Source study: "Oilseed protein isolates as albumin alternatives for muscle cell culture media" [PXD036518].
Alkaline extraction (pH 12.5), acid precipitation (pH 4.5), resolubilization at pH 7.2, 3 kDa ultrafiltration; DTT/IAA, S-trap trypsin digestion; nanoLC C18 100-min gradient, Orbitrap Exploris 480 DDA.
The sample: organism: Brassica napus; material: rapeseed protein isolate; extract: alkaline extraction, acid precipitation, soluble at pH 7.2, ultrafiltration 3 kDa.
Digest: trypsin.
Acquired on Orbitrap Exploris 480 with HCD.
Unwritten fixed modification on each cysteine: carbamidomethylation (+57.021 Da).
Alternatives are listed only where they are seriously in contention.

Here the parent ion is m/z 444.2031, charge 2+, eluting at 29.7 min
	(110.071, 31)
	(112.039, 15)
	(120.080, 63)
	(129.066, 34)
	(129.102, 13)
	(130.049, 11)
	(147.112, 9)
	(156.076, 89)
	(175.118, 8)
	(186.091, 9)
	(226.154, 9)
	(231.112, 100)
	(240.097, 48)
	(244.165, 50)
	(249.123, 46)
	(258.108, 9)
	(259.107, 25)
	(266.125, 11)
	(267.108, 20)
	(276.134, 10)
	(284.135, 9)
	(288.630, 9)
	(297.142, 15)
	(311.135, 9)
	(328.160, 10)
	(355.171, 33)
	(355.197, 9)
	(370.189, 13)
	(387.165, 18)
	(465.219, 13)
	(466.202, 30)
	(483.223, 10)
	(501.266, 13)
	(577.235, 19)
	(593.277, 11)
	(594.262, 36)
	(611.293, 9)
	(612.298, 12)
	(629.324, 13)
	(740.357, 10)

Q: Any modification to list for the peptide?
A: No.

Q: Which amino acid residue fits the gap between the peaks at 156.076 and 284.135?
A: Gap 128.059: glutamine (Q), residue mass 128.059.

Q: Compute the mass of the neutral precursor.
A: 886.392 Da, obtained as 2 × (m/z − 1.00728).

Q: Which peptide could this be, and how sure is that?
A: EFQQAQH
How sure: very strong

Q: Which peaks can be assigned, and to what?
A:
ion	m/z
imm H	110.071
imm F	120.080
y1	156.076
a2	249.123
b2-H2O	259.107
y2-H2O	266.125
y2-NH3	267.108
int(FQ)	276.134
y2	284.135
int(QQA)	328.160
y3	355.171
b3-H2O	387.165
y4-H2O	465.219
y4-NH3	466.202
y5-NH3	594.262
y5	611.293

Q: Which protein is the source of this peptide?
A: Napin-1 (P01091, Brassica napus), residues 6 to 12; the same sequence is also encoded elsewhere (other genes: 27).

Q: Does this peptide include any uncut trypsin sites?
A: There are none.

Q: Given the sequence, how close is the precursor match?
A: m/z (calc) = 444.2039; error = -1.9 ppm.

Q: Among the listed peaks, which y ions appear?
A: y1, y2, y3 and y5.